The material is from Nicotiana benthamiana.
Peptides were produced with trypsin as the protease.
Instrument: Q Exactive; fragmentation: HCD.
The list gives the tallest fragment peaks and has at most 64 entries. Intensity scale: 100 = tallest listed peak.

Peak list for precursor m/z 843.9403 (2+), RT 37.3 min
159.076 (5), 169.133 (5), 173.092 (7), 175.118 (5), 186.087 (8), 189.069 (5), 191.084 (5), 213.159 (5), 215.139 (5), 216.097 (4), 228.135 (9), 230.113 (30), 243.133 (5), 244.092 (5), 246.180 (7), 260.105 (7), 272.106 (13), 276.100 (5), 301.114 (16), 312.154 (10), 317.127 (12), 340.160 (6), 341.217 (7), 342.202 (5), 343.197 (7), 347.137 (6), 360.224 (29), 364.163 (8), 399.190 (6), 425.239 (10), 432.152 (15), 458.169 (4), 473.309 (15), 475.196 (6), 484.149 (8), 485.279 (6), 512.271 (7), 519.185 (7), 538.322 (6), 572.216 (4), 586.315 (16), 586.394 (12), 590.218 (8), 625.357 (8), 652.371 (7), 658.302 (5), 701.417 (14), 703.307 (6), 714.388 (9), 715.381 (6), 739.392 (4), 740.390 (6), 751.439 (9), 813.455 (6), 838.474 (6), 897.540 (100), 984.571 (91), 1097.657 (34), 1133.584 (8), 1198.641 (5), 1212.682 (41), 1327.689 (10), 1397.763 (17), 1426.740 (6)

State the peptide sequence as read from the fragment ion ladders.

The precursor at m/z 843.9403 with charge 2+ has a neutral mass of 1685.866 Da.

The y series is read from the C-terminus and starts from water plus a proton (19.018):
y2 246.180: +227.162 = a mass that would fit K + V
y3 360.224: +114.044 = N
y4 473.309: +113.085 = L/I
y5 586.394: +113.085 = L/I
y6 701.417: +115.023 = D
y8 897.540: +196.123 = a mass that would fit P + V
y9 984.571: +87.031 = S
y10 1097.657: +113.086 = L/I
y11 1212.682: +115.025 = D
y13 1397.763: +185.081 = a mass that would fit A + N, or G + Q
Subtracting the last y ion from MH+: 289.11 = an unassigned stretch

Stepping through the b ions from the N-terminus, beginning from a proton (1.007):
b2 159.076: +158.069 = a mass that would fit A + S, or G + T
b4 347.137: +188.061 = a mass that would fit G + M, or S + T
b5 475.196: +128.059 = Q
b6 590.218: +115.022 = D
b7 703.307: +113.089 = L/I

Between the cleavages of b 159.076 and y 1397.763, by the precursor mass: 131.04 = M
Between the cleavages of b 347.137 and y 1397.763, by the precursor mass: 57.02 = G

From these steps alone: <158.069>MGQDLS<196.123>DLLN<227.162>. L = Leu or Ile.

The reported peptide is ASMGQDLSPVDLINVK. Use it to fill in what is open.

158.069 Da is AS, whose residues add up to 158.069.
196.123 Da is PV, whose residues add up to 196.121.
227.162 Da is VK, whose residues add up to 227.163.
Its calculated mass is 1685.866 Da, and the precursor gives 1685.866.

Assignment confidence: 99%
What each peak is:
mz,ion
159.076,b2
186.087,internal GQ
189.069,internal MG
216.097,internal QD-28
228.135,internal IN
244.092,internal QD
246.180,y2
272.106,b3-18
276.100,internal SMG
301.114,internal GQD
312.154,internal PVD
317.127,internal MGQ
341.217,internal LIN
342.202,internal DLI
343.197,y3-17
347.137,b4
360.224,y3
399.190,internal SPVD
425.239,internal PVDL
432.152,internal MGQD
458.169,b5-17
473.309,y4
475.196,b5
538.322,internal PVDLI
572.216,b6-18
586.394,y5
590.218,b6
701.417,y6
703.307,b7
897.540,y8
984.571,y9
1097.657,y10
1212.682,y11
1397.763,y13